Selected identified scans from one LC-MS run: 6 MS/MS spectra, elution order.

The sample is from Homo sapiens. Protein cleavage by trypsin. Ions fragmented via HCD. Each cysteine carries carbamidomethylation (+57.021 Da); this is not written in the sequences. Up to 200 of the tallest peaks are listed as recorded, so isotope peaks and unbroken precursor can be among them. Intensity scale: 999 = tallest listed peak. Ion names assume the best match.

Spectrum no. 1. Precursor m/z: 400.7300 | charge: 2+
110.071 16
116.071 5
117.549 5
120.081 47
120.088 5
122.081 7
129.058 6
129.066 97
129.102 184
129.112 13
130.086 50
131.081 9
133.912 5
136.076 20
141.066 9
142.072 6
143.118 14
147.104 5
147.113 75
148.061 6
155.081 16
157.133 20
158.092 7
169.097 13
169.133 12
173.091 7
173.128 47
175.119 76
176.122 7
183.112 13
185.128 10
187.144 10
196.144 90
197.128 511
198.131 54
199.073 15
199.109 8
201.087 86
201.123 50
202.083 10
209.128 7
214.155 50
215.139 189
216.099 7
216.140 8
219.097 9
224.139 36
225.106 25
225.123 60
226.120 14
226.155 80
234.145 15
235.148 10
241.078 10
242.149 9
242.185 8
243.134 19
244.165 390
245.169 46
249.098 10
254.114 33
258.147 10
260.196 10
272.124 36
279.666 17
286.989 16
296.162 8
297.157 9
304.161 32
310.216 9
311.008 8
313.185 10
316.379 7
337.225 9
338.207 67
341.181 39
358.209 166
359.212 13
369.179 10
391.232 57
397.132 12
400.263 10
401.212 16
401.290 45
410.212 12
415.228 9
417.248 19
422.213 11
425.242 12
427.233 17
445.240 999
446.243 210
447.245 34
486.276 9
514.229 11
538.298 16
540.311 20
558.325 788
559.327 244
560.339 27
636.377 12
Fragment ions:
  147.113 y1
  244.165 y2
  358.209 y3
  445.240 y4
  558.325 y5
  279.666 y5++
  243.134 b2
  129.102 y1-H2O
  130.086 y1-NH3
  226.155 y2-H2O
  341.181 y3-NH3
  427.233 y4-H2O
  540.311 y5-H2O
  225.123 b2-H2O
  338.207 b3-H2O
  425.242 b4-H2O
  215.139 a2
  173.128 internal LS-CO
  183.112 internal LS-H2O
  201.123 internal LS
  202.083 internal SN
  216.140 a2 iso1
  245.169 y2 iso1
  359.212 y3 iso1
  446.243 y4 iso1
  447.245 y4 iso2
  559.327 y5 iso1
Match: Q(deam)ILSNPK
Confidence: 0.98
Neutral mass: 799.445 Da
Order taken from the database: Q1-I2

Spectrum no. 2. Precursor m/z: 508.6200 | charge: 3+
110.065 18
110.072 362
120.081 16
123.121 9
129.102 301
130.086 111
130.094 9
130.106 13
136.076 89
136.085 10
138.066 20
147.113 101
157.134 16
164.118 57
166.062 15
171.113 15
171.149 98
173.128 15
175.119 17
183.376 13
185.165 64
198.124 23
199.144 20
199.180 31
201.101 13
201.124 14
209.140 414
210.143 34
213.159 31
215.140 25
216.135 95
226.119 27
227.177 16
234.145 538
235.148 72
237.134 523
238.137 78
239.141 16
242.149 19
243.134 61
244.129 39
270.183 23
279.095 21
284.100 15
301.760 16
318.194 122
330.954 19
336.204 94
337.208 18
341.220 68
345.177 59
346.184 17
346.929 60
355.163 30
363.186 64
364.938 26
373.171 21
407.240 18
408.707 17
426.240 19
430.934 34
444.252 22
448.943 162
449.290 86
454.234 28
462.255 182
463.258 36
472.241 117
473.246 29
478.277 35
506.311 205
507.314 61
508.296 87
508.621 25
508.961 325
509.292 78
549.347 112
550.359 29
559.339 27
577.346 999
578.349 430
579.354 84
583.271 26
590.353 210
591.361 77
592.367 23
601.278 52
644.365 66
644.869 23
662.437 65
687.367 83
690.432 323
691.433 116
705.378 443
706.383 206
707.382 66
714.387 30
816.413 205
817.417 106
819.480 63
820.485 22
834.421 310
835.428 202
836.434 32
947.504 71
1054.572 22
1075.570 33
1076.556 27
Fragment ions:
  147.113 y1
  234.145 y2
  363.186 y3
  462.255 y4
  590.353 y5
  705.378 y6
  834.421 y7
  947.504 y8
  1075.570 y10
  644.365 y12++
  237.134 b2
  336.204 b3
  449.290 b4
  506.311 b5
  577.346 b6
  690.432 b7
  819.480 b8
  129.102 y1-H2O
  130.086 y1-NH3
  216.135 y2-H2O
  345.177 y3-H2O
  444.252 y4-H2O
  687.367 y6-H2O
  816.413 y7-H2O
  408.707 y7-H2O++
  110.065 b2-H2O++
  318.194 b3-H2O
  559.339 b6-H2O
  209.140 a2
  662.437 a7
  508.621 precursor+++
  171.113 internal LG
  171.149 internal VV-CO
  185.165 internal VL-CO
  199.144 internal VV
  213.159 internal VL
  215.140 internal IE-CO
  242.149 internal LGA
  243.134 internal IE
  244.129 internal N(deam)K
  270.183 internal VLG
  341.220 internal VLGA
  355.163 internal EN(deam)K-H2O
  373.171 internal EN(deam)K
  472.241 internal EN(deam)KV
  110.072 imm. H
  130.106 y1-H2O iso1
  210.143 a2 iso1
  235.148 y2 iso1
  238.137 b2 iso1
  239.141 b2 iso2
  337.208 b3 iso1
  346.184 y3-H2O iso1
  463.258 y4 iso1
  473.246 internal EN(deam)KV iso1
  507.314 b5 iso1
  578.349 b6 iso1
  579.354 b6 iso2
  591.361 y5 iso1
  592.367 y5 iso2
  644.869 y12++ iso1
  691.433 b7 iso1
  706.383 y6 iso1
  707.382 y6 iso2
  817.417 y7-H2O iso1
  820.485 b8 iso1
  835.428 y7 iso1
  836.434 y7 iso2
Match: HVVLGAIEN(deam)KVESK
Confidence: 0.99
Neutral mass: 1522.838 Da
Order taken from the database: H1-V2

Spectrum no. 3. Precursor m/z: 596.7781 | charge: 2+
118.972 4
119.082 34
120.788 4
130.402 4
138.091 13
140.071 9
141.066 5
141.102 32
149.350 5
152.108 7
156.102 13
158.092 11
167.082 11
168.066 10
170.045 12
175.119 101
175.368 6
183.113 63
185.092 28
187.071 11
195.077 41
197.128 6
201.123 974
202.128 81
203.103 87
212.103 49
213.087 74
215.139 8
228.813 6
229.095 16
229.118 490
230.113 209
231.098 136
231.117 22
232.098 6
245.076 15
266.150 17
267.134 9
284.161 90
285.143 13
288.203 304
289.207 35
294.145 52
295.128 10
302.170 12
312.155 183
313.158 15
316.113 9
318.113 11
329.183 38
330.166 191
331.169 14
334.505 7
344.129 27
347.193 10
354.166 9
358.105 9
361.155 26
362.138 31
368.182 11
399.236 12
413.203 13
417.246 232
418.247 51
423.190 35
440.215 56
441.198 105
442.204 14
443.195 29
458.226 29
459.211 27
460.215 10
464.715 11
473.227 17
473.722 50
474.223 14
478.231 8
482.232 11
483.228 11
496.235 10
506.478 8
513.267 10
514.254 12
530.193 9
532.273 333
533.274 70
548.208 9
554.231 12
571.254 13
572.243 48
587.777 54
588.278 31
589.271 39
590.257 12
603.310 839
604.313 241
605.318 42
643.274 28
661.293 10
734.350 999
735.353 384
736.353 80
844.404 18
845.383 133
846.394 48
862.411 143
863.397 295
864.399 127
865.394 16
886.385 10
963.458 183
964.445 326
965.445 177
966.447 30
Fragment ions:
  175.119 y1
  288.203 y2
  417.246 y3
  532.273 y4
  603.310 y5
  734.350 y6
  862.411 y7
  963.458 y8
  482.232 y8++
  229.118 b2
  330.166 b3
  458.226 b4
  589.271 b5
  158.092 y1-NH3
  399.236 y3-H2O
  844.404 y7-H2O
  845.383 y7-NH3
  423.190 y7-NH3++
  473.227 y8-H2O++
  473.722 y8-NH3++
  312.155 b3-H2O
  440.215 b4-H2O
  441.198 b4-NH3
  571.254 b5-H2O
  572.243 b5-NH3
  643.274 b6-NH3
  201.123 a2
  302.170 a3
  587.777 precursor-NH3++
  187.071 internal AD
  197.128 internal LT-H2O
  212.103 internal TQ-H2O
  215.139 internal LT
  230.113 internal TQ
  245.076 internal DE
  316.113 internal ADE
  318.113 internal MAD
  361.155 internal TQM
  202.128 a2 iso1
  231.117 internal TQ iso1
  289.207 y2 iso1
  313.158 b3-H2O iso1
  331.169 b3 iso1
  418.247 y3 iso1
  442.204 b4-NH3 iso1
  474.223 y8-NH3++ iso1
  533.274 y4 iso1
  588.278 precursor-NH3++ iso1
  604.313 y5 iso1
  605.318 y5 iso2
  735.353 y6 iso1
  736.353 y6 iso2
  846.394 y7-NH3 iso1
Match: DLTQMADELR with an M+1 precursor
Confidence: 0.85
Alternative assignments: another sequence or form, 0.15
Neutral mass: 1191.542 Da (M+1 peak)
Order taken from the database: D1-L2

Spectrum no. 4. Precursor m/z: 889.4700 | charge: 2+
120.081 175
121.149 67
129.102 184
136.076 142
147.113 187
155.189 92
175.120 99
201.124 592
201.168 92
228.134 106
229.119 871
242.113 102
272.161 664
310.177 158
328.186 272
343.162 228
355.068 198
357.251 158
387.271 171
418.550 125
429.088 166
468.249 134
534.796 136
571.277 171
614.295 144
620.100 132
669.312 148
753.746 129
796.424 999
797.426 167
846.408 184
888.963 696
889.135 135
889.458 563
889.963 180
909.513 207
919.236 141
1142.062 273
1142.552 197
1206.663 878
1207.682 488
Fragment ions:
  147.113 y1
  310.177 y2
  468.249 y4
  796.424 y8
  909.513 y9
  1206.663 y12
  229.119 b2
  328.186 b3
  571.277 b5
  129.102 y1-H2O
  201.124 a2
  228.134 internal VQ
  272.161 internal GTI
  343.162 internal VQD
  136.076 imm. Y
  797.426 y8 iso1
Match: DLVQDPSLLGGTISAYK with an M+1 precursor
Confidence: 0.90
Neutral mass: 1776.925 Da (M+1 peak)
Order taken from the database: D1-L2, Q4-D5, P6-L8, G10-I13, S14-A15

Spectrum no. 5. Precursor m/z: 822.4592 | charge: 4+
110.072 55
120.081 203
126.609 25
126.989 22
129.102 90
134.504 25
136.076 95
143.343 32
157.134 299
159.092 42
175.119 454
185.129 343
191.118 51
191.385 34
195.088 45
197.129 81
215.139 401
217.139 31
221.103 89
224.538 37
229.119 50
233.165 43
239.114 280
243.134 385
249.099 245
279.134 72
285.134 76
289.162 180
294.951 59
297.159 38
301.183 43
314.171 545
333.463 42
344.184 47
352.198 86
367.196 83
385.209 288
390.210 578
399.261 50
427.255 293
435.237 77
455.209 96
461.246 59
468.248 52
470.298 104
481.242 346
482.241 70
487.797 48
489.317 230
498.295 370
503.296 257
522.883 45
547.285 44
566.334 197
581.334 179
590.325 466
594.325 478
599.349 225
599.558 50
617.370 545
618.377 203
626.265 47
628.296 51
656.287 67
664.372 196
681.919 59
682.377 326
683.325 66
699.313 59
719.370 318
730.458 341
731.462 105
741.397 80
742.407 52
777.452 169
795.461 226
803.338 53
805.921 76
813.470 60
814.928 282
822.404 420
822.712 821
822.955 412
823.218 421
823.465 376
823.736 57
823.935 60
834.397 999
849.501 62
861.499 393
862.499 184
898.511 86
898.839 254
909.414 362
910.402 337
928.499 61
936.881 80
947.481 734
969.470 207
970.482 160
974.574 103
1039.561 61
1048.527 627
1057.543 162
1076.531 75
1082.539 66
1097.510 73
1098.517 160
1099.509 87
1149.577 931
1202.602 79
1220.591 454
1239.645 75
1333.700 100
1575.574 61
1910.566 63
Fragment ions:
  175.119 y1
  489.317 y4
  617.370 y5
  730.458 y6
  861.499 y7
  974.574 y8
  487.797 y8++
  681.919 y11++
  898.511 y21+++
  243.134 b2
  344.184 b3
  481.242 b4
  594.325 b5
  741.397 b6
  215.139 a2
  566.334 a5
  352.198 internal THL
  110.072 imm. H
  120.081 imm. F
  136.076 imm. Y
  482.241 b4 iso1
  618.377 y5 iso1
  731.462 y6 iso1
  742.407 b6 iso1
  862.499 y7 iso1
  898.839 y21+++ iso1
Match: IETHLFAFEIYFRKEKFLLMLQSVKR
Confidence: 0.90
Neutral mass: 3285.808 Da
Order taken from the database: I1-E2, A7-E15, K16-L18, S23-K25

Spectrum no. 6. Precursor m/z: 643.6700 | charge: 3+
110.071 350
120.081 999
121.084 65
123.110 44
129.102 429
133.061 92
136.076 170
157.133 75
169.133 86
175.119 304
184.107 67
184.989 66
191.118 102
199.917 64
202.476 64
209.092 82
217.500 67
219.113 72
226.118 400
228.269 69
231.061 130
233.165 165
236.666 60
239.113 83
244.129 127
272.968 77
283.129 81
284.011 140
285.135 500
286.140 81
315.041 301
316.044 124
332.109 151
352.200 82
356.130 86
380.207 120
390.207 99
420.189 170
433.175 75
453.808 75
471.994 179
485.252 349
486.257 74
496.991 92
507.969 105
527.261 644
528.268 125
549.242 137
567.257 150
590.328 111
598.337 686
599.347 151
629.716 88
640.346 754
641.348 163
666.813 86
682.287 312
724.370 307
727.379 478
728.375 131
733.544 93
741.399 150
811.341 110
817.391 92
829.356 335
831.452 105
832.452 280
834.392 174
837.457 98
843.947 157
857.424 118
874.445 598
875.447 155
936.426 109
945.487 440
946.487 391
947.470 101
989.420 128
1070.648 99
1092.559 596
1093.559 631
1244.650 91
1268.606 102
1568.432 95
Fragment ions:
  175.119 y1
  485.252 y3
  598.337 y4
  727.379 y5
  874.445 y6
  945.487 y7
  1092.559 y8
  244.129 b2
  724.370 b6
  837.457 b7
  857.424 y6-NH3
  226.118 b2-H2O
  352.200 internal THL
  110.071 imm. H
  120.081 imm. F
  136.076 imm. Y
  121.084 imm. F iso1
  486.257 y3 iso1
  875.447 y6 iso1
  946.487 y7 iso1
  1093.559 y8 iso1
Match: N(deam)KIETHLFAFEIYFR
Confidence: 0.98
Neutral mass: 1927.988 Da
Order taken from the database: N1-K2, I3-H6, Y13-F14